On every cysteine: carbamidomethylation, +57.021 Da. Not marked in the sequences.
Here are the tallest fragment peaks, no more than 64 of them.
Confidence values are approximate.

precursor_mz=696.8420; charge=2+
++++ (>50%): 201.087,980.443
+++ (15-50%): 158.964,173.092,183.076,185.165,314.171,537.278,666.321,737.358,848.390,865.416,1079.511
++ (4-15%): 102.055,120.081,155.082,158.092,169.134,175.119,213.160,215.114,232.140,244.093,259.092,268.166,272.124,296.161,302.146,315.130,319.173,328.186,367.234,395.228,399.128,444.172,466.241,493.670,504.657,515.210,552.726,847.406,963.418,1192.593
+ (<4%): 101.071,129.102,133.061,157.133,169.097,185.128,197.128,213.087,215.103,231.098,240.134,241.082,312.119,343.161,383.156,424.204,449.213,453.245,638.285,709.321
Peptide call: EALVDQAEAFSGR [99%]
Calculated monoisotopic mass: 1391.6681 Da
Precursor mass error: +1.0 ppm
Intensity explained: 81%
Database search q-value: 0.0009
Observed mass: 1391.669 Da
Peak annotations: y1 = 175.119, y2 = 232.140, y3 = 319.173, y4 = 466.241, y5 = 537.278, y6 = 666.321, y7 = 737.358, y8 = 865.416, y9 = 980.443, y10 = 1079.511, y11 = 1192.593, b2 = 201.087, b3 = 314.171, y1-NH3 = 158.092, y2-NH3 = 215.114, y3-NH3 = 302.146, y4-NH3 = 449.213, y8-H2O = 847.406, y8-NH3 = 848.390, y8-H2O++ = 424.204, y9-NH3 = 963.418, b2-H2O = 183.076, b3-H2O = 296.161, b4-H2O = 395.228, a1 = 102.055, a2 = 173.092, internal-AL-CO = 157.133, internal-AL = 185.128, internal-LV-CO = 185.165, internal-LV = 213.160, internal-VD = 215.103, internal-DQ = 244.093, internal-AEA = 272.124, internal-DQA = 315.130, internal-LVD = 328.186, internal-VDQ = 343.161, internal-DQAE = 444.172, imm(Q) = 101.071, imm(F) = 120.081

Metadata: The sample comes from Rattus norvegicus. Sample conditions: method: nanoLC-MS/MS, data-dependent acquisition, label-free. Cleaved with trypsin.